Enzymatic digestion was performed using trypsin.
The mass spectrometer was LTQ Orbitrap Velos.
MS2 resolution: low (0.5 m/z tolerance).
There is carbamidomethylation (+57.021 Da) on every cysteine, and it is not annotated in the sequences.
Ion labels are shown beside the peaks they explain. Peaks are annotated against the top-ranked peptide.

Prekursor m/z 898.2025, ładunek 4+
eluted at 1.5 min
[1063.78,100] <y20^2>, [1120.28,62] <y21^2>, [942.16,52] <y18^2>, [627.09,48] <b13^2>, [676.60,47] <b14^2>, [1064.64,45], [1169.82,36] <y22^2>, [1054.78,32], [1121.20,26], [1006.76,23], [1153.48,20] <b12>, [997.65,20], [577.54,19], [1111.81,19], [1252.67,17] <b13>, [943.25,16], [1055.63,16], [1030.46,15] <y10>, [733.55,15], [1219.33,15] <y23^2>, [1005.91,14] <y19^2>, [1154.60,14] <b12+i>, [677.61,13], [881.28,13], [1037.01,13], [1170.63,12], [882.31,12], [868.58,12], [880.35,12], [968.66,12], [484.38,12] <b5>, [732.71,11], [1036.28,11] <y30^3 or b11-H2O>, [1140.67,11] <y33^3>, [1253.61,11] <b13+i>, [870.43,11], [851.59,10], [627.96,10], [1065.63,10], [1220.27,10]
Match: AVEAINAGQEAVVVLDQTPFYAESGGQVGDKGELK
Estimated confidence: probable
Precursor mass error: -3.9 ppm | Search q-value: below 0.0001 | Neutral mass: 3588.781 Da